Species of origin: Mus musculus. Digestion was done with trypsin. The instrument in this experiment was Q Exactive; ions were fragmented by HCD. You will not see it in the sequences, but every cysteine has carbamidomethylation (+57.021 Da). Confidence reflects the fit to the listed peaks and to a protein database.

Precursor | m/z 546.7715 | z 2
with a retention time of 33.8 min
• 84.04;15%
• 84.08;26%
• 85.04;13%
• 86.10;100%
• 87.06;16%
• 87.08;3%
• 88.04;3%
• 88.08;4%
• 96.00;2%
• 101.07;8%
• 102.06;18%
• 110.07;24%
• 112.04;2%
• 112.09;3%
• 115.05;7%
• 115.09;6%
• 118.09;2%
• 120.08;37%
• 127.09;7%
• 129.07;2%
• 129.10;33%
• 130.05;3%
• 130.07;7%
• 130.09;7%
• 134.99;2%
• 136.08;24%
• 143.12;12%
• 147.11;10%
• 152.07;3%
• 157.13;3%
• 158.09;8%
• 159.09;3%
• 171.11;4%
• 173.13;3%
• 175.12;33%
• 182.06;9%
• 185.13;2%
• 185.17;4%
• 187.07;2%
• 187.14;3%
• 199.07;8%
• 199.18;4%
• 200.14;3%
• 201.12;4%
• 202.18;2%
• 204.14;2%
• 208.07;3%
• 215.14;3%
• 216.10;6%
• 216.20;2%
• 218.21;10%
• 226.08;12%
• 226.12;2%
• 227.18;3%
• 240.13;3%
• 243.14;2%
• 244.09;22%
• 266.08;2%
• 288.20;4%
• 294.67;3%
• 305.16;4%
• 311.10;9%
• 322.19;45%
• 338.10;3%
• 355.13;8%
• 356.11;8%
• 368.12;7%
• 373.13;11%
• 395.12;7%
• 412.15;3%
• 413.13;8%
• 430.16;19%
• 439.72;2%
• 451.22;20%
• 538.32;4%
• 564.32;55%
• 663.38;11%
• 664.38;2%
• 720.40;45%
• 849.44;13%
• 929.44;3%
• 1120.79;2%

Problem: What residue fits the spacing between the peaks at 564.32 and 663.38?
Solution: The residue mass of valine (V) is 99.07, which matches the gap of 99.06.

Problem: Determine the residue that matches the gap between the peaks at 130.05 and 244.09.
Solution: Gap: 114.04 | Match: asparagine (N) | Residue mass: 114.04

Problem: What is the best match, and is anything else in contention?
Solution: [Formyl]-TNEGVIEFR
Chance of being right: 0.90

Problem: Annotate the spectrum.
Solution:
86.10  immonium L/I
564.32  y4
322.19  y2
720.40  y6
120.08  immonium F
175.12  y1
244.09  b2
451.22  y3
430.16  b4
102.06  a1
87.06  immonium N
84.04  immonium E-H2O
849.44  y7
226.08  b2-H2O
373.13  b3
663.38  y5
355.13  b3-H2O
158.09  y1-NH3
356.11  b3-NH3
413.13  b4-NH3
216.10  a2
305.16  y2-NH3
412.15  b4-H2O
112.09  immonium R-NH3
130.05  b1
215.14  internal-IE-CO
243.14  internal-IE
187.07  internal-EG